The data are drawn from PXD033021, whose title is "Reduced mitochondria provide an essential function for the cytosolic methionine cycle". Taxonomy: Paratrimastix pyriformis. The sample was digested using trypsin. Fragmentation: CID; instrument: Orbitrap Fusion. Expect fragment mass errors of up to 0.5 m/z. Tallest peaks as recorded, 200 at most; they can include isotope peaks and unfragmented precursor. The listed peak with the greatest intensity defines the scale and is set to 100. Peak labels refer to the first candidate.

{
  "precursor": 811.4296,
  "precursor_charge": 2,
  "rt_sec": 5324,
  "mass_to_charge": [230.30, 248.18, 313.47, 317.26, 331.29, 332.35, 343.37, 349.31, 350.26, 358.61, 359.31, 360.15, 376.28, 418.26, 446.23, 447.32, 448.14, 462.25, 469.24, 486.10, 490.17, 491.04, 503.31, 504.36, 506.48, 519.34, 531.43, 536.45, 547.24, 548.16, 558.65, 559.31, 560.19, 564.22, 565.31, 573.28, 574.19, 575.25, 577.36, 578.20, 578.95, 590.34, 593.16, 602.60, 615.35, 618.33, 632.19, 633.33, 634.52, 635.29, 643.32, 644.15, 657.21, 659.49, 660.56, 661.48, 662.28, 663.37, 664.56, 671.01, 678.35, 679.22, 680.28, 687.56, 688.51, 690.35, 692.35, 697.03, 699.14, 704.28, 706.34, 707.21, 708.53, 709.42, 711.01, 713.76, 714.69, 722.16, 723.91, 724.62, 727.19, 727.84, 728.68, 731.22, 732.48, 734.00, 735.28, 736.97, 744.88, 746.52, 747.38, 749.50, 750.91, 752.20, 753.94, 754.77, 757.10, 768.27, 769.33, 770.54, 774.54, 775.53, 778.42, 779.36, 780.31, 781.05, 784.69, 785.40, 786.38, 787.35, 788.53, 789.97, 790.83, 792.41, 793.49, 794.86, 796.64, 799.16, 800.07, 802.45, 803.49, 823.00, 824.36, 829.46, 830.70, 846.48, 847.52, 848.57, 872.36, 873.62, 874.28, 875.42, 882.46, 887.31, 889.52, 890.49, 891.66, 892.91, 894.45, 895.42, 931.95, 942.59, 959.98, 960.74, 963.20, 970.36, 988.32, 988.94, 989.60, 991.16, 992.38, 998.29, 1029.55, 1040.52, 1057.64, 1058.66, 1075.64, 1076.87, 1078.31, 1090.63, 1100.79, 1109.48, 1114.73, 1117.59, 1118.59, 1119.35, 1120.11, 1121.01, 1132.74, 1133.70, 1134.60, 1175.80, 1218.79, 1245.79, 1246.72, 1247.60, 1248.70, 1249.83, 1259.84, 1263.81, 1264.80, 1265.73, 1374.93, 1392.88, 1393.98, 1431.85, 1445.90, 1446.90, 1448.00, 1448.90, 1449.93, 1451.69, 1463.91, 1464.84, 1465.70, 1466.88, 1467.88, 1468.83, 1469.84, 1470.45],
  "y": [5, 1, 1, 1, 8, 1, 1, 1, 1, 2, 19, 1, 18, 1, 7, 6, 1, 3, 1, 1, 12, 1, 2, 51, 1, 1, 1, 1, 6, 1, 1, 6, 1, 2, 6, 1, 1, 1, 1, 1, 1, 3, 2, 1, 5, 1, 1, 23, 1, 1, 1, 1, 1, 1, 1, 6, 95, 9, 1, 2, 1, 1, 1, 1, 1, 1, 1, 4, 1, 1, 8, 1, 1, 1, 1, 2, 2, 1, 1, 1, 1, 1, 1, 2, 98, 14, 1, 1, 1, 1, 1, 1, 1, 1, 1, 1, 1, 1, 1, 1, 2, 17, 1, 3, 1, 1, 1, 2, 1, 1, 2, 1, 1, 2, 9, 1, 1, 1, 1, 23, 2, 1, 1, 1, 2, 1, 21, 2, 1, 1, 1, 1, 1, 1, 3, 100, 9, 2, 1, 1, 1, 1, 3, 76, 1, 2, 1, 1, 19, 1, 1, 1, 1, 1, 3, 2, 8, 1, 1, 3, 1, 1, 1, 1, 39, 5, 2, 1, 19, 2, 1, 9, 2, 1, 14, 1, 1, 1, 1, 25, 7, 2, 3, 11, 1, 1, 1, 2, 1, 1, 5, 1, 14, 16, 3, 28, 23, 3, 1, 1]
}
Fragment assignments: [(376.28, "y_1 +K(+229.16)"), (504.36, "y_3 +GA"), (633.33, "y_4 +E"), (732.48, "y_5 +V"), (847.52, "y_6 +D"), (960.74, "y_7 +I"), (1075.64, "y_8 +D"), (1132.74, "y_9 +G"), (1263.81, "y_10 +M"), (359.31, "b_1 +(+229.16)-E"), (490.17, "b_2 +M"), (547.24, "b_3 +G"), (662.28, "b_4 +D"), (775.53, "b_5 +I"), (890.49, "b_6 +D"), (989.60, "b_7 +V"), (1118.59, "b_8 +E"), (1175.80, "b_9 +G"), (1246.72, "b_10 +A"), (615.35, "y_4-18"), (1057.64, "y_8-18"), (331.29, "a_1"), (462.25, "a_2"), (1090.63, "a_8"), (802.45, "prec-18^2"), (360.15, "b_1 isotope"), (491.04, "b_2 isotope"), (548.16, "b_3 isotope"), (634.52, "y_4 isotope"), (663.37, "b_4 isotope"), (848.57, "y_6 isotope"), (891.66, "b_6 isotope"), (1058.66, "y_8-18 isotope"), (1133.70, "y_9 isotope"), (1247.60, "b_10 isotope"), (1264.80, "y_10 isotope")]
Possible sequences:
1) (+229.16)-EMGDIDVEGAK(+229.16) (99%)
Molecular formula: C63[13C]8H118N14[15N]2O24S | Intensity explained: 70% | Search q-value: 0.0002 | Protein match: Myb-like domain-containing protein (PAPYR_9068, A0ABQ8U989) | Residues whose order the peaks leave open: none